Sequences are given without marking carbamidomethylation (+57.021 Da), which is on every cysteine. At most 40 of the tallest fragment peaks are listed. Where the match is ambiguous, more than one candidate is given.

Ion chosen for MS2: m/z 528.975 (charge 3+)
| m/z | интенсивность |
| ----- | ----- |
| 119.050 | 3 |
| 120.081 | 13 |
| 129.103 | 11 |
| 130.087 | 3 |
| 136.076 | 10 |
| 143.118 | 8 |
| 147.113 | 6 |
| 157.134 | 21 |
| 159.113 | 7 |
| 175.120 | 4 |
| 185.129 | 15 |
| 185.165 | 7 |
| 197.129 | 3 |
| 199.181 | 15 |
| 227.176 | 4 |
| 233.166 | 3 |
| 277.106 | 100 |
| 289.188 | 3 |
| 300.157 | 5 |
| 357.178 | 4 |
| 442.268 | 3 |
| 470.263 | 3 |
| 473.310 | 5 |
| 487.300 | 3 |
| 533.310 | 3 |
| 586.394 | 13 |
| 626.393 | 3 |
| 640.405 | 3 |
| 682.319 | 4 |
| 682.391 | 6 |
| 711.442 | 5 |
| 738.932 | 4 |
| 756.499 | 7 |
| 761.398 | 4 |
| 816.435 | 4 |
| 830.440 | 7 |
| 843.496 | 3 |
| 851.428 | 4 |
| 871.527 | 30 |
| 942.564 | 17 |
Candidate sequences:
* KVLADLALNNPAAFK (prob. 0.90)
Mods: none
Residues whose order the peaks leave open: K1-L6, P11-F14
Annotation:
120.08	immonium F
129.10	y1-H2O
147.11	y1
711.44	b7
761.40	y7
640.41	b6
130.09	y1-NH3
533.31	y5

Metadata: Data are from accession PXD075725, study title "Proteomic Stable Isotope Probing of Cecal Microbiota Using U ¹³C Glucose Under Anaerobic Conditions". Peptides were produced with trypsin as the protease. Acquisition: HCD on Orbitrap Fusion Lumos.